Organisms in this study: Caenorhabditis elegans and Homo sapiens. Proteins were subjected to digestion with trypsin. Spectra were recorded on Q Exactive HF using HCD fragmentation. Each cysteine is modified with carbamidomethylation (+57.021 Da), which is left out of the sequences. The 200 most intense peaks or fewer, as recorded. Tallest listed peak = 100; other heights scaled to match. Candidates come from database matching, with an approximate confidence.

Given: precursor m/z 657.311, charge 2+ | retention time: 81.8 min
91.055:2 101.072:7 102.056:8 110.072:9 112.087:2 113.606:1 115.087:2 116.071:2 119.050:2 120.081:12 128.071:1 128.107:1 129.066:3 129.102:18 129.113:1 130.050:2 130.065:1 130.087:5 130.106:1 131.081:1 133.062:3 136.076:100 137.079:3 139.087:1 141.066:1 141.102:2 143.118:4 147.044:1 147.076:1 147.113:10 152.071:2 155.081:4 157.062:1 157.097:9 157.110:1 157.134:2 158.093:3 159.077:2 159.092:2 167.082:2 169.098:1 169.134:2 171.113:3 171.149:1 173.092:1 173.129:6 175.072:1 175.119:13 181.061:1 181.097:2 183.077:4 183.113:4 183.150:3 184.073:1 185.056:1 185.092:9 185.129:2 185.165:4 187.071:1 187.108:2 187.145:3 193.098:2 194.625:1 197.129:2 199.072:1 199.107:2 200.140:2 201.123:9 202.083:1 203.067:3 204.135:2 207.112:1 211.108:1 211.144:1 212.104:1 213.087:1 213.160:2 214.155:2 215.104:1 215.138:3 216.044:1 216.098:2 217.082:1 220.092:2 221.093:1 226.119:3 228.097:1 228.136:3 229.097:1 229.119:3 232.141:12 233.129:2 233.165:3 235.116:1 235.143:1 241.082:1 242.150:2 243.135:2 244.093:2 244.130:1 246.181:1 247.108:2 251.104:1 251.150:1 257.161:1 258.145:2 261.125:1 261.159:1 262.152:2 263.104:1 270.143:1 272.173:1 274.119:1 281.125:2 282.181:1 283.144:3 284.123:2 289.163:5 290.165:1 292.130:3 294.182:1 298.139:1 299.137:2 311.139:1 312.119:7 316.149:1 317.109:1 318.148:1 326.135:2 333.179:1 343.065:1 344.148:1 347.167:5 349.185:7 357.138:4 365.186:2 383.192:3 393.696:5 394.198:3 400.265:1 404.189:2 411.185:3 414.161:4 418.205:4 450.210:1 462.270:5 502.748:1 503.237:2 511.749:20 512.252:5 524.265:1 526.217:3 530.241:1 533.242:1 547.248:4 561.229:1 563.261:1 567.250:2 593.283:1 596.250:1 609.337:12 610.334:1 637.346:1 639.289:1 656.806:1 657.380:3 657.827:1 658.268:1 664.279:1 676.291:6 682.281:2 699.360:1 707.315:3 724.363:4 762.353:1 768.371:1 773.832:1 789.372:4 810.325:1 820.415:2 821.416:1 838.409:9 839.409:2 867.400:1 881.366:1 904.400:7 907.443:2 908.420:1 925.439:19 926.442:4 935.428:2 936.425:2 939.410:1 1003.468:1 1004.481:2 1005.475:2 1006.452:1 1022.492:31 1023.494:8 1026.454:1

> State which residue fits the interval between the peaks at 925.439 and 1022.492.
Between the peaks lies a gap of 97.053, matching proline (P), for which the residue mass is 97.053.

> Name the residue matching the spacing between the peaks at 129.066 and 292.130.
The interval measures 163.064 and matches tyrosine (Y), residue mass 163.063.

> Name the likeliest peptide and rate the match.
GAYPSNDFLSSR
Estimated confidence: 99%

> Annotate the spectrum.
mz,ion
136.076,imm. Y
1022.492,y9
511.749,y9^2
925.439,y8
175.119,y1
609.337,y5
120.081,imm. F
157.097,internal PS-CO
838.409,y7
201.123,internal LS
185.092,internal PS
1023.494,y9 13C
101.072,a2
349.185,y3
173.129,internal LS-CO
512.252,y9^2 13C
462.270,y4
414.161,internal PSND
926.442,y8 13C
724.363,y6
183.113,internal LS-H2O
137.079,imm. Y 13C
129.066,b2
233.165,internal FL-CO
292.130,b3
158.093,y1-NH3
233.129,internal YP-CO
167.082,internal PS-H2O
299.137,internal PSN
112.087,imm. R-NH3
1005.475,y9-NH3
281.125,internal PSN-H2O
262.152,y2
839.409,y7 13C
503.237,y9-NH3^2
1004.481,y9-H2O
502.748,y9-H2O^2
129.113,imm. R
202.083,internal SN
184.073,internal SN-H2O
261.159,internal FL
908.420,y8-NH3
561.229,internal PSNDF
157.110,y1-H2O
610.334,y5 13C
157.062,internal SS-H2O
147.076,internal SS-CO
261.125,internal YP
593.283,y10^2
263.104,internal DF
317.109,internal SND
175.072,internal SS
274.119,b3-H2O